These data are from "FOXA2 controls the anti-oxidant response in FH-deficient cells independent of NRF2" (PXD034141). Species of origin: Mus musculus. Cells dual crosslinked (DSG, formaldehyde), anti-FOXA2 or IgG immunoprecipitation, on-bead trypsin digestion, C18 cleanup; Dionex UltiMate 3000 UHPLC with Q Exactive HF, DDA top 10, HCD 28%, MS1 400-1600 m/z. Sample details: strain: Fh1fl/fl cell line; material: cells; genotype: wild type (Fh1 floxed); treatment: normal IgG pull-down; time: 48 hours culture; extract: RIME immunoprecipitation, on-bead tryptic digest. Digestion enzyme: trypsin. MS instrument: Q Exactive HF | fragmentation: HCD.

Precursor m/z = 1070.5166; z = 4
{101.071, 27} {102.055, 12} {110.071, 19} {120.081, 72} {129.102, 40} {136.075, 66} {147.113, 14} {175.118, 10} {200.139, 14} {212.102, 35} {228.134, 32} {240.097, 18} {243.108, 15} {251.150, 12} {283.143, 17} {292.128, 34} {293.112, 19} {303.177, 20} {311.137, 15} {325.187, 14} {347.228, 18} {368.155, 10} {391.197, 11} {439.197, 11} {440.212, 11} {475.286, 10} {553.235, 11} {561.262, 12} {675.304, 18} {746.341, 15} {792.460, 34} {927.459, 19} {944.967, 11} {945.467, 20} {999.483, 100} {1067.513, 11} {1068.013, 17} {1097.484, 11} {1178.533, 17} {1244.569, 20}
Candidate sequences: {"KLNESQAPKADNNFNKEQQNAFYEILNMPNLNEEQR": 0.60}
Peaks accounted for: 175.118 [y1] | 303.177 [y2] | 561.262 [y4] | 675.304 [y5] | 999.483 [y8] | 1244.569 [y10] | 325.187 [int. PNL] | 101.071 [immonium Q] | 102.055 [immonium E] | 120.081 [immonium F] | 136.075 [immonium Y]